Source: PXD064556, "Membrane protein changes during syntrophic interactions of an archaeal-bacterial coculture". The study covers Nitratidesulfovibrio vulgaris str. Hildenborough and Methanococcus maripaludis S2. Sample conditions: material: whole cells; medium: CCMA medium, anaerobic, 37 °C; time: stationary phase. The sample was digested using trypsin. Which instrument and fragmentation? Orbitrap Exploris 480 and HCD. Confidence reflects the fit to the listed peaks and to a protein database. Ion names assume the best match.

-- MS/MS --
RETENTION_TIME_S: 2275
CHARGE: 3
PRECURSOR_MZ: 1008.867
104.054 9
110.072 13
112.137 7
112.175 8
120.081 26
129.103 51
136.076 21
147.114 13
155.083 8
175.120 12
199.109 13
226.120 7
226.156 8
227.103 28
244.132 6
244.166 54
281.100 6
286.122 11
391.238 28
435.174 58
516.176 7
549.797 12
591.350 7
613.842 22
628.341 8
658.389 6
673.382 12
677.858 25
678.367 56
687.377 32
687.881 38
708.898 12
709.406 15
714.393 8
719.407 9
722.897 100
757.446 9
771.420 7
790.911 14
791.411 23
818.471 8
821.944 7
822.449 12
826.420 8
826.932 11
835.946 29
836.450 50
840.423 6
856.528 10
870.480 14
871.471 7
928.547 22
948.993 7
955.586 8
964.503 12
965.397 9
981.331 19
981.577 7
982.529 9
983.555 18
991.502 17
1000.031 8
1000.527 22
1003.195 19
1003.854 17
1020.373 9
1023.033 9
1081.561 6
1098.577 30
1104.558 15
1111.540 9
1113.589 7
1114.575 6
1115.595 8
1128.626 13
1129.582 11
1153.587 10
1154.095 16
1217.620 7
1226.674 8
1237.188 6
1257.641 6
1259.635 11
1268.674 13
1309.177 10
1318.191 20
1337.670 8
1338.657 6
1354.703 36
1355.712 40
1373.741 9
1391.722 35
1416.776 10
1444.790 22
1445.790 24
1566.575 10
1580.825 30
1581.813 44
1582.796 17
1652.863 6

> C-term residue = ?
K, that is, lysine.

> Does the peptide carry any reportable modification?
Modifications to report: none.

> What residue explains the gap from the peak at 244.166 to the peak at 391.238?
Peak-to-peak difference 147.072; matches phenylalanine (F), residue mass 147.068.

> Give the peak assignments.
120.081 = imm(F), 129.103 = y1-H2O, 136.076 = imm(Y), 147.114 = y1, 199.109 = int. PE-CO, 226.156 = y2-H2O, 227.103 = int. PE, 244.132 = int. DK, 244.166 = y2, 391.238 = y3, 549.797 = b9 2+, 591.350 = y5, 613.842 = b10 2+, 628.341 = b5, 677.858 = y11 2+, 678.367 = b11-H2O 2+, 687.377 = b11 2+, 687.881 = b11 2+ 13C, 714.393 = b12-NH3 2+, 719.407 = y6, 722.897 = b12 2+, 771.420 = b13 2+, 790.911 = y13 2+, 791.411 = y13 2+ 13C, 818.471 = y7, 826.420 = y14 2+, 826.932 = b14-H2O 2+, 835.946 = b14 2+, 836.450 = b14 2+ 13C, 870.480 = b7, 948.993 = b16 2+, 964.503 = y8-NH3, 983.555 = b8, 1003.195 = precursor-NH3 3+, 1081.561 = b9-NH3, 1098.577 = b9, 1128.626 = y9, 1153.587 = b19 2+, 1154.095 = b19 2+ 13C, 1217.620 = b20 2+, 1226.674 = b10, 1257.641 = y10, 1259.635 = b21-NH3 2+, 1309.177 = b22-NH3 2+, 1337.670 = y11-NH3, 1354.703 = y11, 1355.712 = b11-H2O, 1373.741 = b11, 1444.790 = b12, 1445.790 = b12 13C, 1580.825 = y13, 1652.863 = b14-H2O

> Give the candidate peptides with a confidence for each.
KIDRDELLDKFAPEPEFYVQTVFPK
P(correct): 0.98

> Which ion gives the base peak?
You are looking at b12 2+ at m/z 722.897, which corresponds to the first 12 residues (KIDRDELLDKFA), charge 2+.

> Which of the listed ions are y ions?
y1, y2, y3, y5, y6, y7, y9, y10, y11, y13 and y14.